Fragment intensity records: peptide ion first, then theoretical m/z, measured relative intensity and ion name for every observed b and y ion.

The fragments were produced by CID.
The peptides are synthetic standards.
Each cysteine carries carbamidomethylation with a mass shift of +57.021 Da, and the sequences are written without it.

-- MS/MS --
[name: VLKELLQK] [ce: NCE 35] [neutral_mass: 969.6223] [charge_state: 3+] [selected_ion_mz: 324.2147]
# m/z, Int., Annotation
147.113, 2, y1
194.631, 2, y3^2
213.160, 6, b2
275.171, 4, y2
292.194, 3, b5^2
315.695, 12, y5^2
348.736, 2, b6^2
379.742, 53, y6^2
388.255, 7, y3
436.284, 100, y7^2
501.340, 1, y4
583.381, 2, b5
630.382, 3, y5

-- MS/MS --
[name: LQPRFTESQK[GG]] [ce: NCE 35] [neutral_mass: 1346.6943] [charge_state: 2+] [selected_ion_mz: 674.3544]
# m/z, Int., Annotation
242.150, 15, b2
261.156, 25, y1
372.214, 7, b6^2
389.214, 4, y2
476.246, 20, y3
495.304, 5, b4
553.783, 100, y8^2
605.289, 6, y4
617.812, 68, y9^2
642.372, 13, b5
706.337, 4, y5
743.420, 11, b6
853.405, 6, y6
872.462, 33, b7
959.495, 11, b8
1087.553, 39, b9
1106.559, 83, y8

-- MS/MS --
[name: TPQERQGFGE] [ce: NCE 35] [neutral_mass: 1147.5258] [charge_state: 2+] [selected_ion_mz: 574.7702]
# m/z, Int., Annotation
199.108, 3, b2
205.082, 13, y2
327.166, 3, b3
352.150, 6, y3
370.688, 1, b6^2
399.199, 1, b7^2
409.172, 4, y4
456.209, 10, b4
472.733, 21, b8^2
475.720, 31, y8^2
501.244, 14, b9^2
524.246, 100, y9^2
537.230, 8, y5
612.310, 13, b5
693.331, 18, y6
740.369, 12, b6
797.390, 11, b7
822.374, 24, y7
944.458, 20, b8
950.433, 20, y8
1001.480, 3, b9
1047.485, 2, y9

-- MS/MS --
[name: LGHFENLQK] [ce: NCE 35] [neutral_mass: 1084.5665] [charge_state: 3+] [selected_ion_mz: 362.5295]
# m/z, Int., Annotation
147.113, 8, y1
171.113, 2, b2
194.631, 7, y3^2
228.124, 2, b4^2
251.653, 2, y4^2
275.171, 8, y2
292.645, 9, b5^2
308.172, 7, b3
349.666, 8, b6^2
388.255, 14, y3
389.708, 8, y6^2
406.208, 4, b7^2
455.240, 4, b4
458.238, 16, y7^2
470.238, 7, b8^2
486.749, 100, y8^2
502.298, 13, y4
584.283, 4, b5
631.341, 2, y5
698.326, 5, b6
778.409, 3, y6
811.410, 2, b7

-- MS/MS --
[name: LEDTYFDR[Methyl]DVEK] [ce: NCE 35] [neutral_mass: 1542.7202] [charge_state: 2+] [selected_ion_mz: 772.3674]
# m/z, Int., Annotation
243.134, 4, b2
276.155, 7, y2
358.161, 7, b3
375.224, 19, y3
459.209, 5, b4
461.735, 3, y7^2
490.251, 5, y4
543.267, 4, y8^2
585.259, 6, b9^2
593.791, 100, y9^2
622.272, 7, b5
634.793, 2, b10^2
651.304, 69, y10^2
660.367, 56, y5
699.315, 3, b11^2
715.825, 16, y11^2
884.367, 16, b7
922.463, 36, y7
1054.484, 5, b8
1085.526, 21, y8
1169.511, 45, b9
1186.574, 8, y9
1268.579, 36, b10
1301.601, 13, y10
1397.622, 40, b11

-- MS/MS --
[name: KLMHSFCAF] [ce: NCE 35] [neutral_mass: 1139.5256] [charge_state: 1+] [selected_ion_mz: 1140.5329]
# m/z, Int., Annotation
510.286, 16, b4
544.222, 1, y4
597.318, 9, b5
631.254, 2, y5
744.386, 23, b6
768.313, 35, y6
899.354, 27, y7
904.417, 37, b7
975.454, 100, b8
1012.438, 19, y8

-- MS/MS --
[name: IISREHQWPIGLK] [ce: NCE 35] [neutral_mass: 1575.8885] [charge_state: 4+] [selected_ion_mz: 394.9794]
# m/z, Int., Annotation
130.602, 10, y2^2
147.113, 10, y1
159.113, 4, y3^2
227.175, 12, b2
246.142, 1, b6^3
260.197, 3, y2
264.181, 21, y5^2
288.828, 1, b7^3
300.179, 1, b5^2
317.218, 100, y3
326.855, 1, y8^3
350.854, 38, b8^3
357.221, 5, y6^2
368.709, 14, b6^2
369.870, 5, y9^3
383.205, 21, b9^3
421.250, 10, y7^2
421.903, 5, y10^3
430.302, 15, y4
432.738, 11, b7^2
439.907, 3, b11^3
450.914, 77, y11^3
470.309, 3, b4
477.602, 1, b12^3
488.609, 85, y12^3
525.778, 33, b8^2
527.355, 32, y5
554.301, 1, y9^2
574.304, 42, b9^2
630.846, 3, b10^2
659.357, 5, b11^2
675.867, 3, y11^2

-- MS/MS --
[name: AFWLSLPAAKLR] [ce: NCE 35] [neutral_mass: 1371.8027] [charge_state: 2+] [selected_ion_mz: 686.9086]
# m/z, Int., Annotation
219.113, 2, b2
288.203, 2, y2
405.192, 22, b3
416.298, 3, y3
428.274, 3, y8^2
484.816, 7, y9^2
487.335, 3, y4
518.276, 8, b4
558.372, 2, y5
577.856, 48, y10^2
605.308, 7, b5
651.390, 6, y11^2
655.425, 100, y6
718.392, 6, b6
768.509, 20, y7
855.541, 67, y8
968.625, 22, y9
1154.704, 4, y10
1198.698, 3, b11

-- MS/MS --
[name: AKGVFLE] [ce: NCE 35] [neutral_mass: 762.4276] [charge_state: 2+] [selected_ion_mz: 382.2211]
# m/z, Int., Annotation
148.060, 48, y1
200.139, 14, b2
261.145, 34, y2
308.694, 7, b6^2
346.703, 2, y6^2
356.229, 60, b4
408.213, 61, y3
503.298, 22, b5
507.281, 1, y4
564.303, 22, y5
616.382, 100, b6
692.398, 1, y6

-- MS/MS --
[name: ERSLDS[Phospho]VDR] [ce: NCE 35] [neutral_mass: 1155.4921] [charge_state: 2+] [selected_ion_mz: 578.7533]
# m/z, Int., Annotation
175.119, 35, y1
286.151, 22, b2
290.146, 11, y2
301.151, 4, b5^2
373.183, 3, b3
384.650, 6, b6^2
389.214, 27, y3
392.665, 6, y6^2
436.181, 8, y7^2
486.267, 14, b4
491.698, 10, b8^2
514.232, 61, y8^2
556.213, 100, y4
601.294, 72, b5
671.240, 10, y5
768.292, 4, b6
784.324, 2, y6
867.361, 11, b7
871.356, 24, y7
982.388, 28, b8
1027.457, 2, y8